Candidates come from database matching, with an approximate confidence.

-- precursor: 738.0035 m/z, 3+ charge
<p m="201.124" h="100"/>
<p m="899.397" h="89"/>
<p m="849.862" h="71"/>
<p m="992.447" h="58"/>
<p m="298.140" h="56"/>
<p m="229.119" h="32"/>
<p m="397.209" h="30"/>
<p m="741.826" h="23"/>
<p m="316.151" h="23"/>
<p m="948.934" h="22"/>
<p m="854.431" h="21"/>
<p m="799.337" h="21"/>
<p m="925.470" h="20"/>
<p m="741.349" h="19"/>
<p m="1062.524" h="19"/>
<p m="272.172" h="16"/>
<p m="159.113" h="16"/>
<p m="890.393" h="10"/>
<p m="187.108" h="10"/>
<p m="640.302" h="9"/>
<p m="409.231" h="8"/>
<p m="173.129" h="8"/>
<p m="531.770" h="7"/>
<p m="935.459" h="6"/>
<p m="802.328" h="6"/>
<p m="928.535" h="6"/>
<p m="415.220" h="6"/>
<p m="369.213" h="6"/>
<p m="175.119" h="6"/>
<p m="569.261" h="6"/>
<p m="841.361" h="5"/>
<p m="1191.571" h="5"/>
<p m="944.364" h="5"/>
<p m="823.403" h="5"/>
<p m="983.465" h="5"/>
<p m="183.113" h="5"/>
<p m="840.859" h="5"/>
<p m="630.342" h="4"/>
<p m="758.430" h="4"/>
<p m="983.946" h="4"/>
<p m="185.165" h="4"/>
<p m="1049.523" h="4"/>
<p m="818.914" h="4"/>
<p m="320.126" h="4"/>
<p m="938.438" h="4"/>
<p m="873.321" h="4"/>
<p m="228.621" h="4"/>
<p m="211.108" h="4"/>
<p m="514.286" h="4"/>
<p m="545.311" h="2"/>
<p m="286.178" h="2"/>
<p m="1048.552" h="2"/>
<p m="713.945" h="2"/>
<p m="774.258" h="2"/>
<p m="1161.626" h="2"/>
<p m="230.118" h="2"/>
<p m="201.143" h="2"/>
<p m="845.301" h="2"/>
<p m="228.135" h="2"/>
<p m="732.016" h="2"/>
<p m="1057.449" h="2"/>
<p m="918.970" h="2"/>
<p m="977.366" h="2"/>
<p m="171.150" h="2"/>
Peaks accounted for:
159.113,SV-CO internal
175.119,y(1)
187.108,SV internal
201.124,a(2)
211.108,b(2)-H2O
229.119,b(2)
272.172,y(2)
286.178,SVV internal
298.140,b(3)-H2O
316.151,b(3)
397.209,b(4)-H2O
409.231,y(3)
415.220,b(4)
514.286,b(5)
531.770,y(9)²⁺
569.261,y(4)
640.302,y(5)
741.349,y(6)
741.826,y(12)²⁺
799.337,y(13)²⁺
840.859,y(14)-H2O²⁺
841.361,y(14)-H2O²⁺ M+1
849.862,y(14)²⁺
854.431,y(7)
890.393,b(8)
899.397,y(15)²⁺
925.470,y(8)
948.934,y(16)²⁺
992.447,y(17)²⁺
1062.524,y(9)
1191.571,y(10)
Assignment: DLSVVTDC(cam)MEHALTAC(cam)HPR
Match confidence: 99%
Modifications: carbamidomethylation on C8 and carbamidomethylation on C16 | Elemental formula: C90H146N28O31S3 | Monoisotopic mass: 2210.9871 Da | Precursor mass error: +0.7 ppm | Intensity explained: 85% | Bond coverage: 17 of 18 | Residues the ladder does not order: D1-L2

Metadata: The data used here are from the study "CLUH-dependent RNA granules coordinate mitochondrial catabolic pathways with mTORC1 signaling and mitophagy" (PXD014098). Material from Mus musculus was analysed. Conditions of this sample: material: primary hepatocytes; genotype: liver-specific Cluh knockout. Digest: trypsin. The mass spectrometer used was Q Exactive, with HCD as the fragmentation method.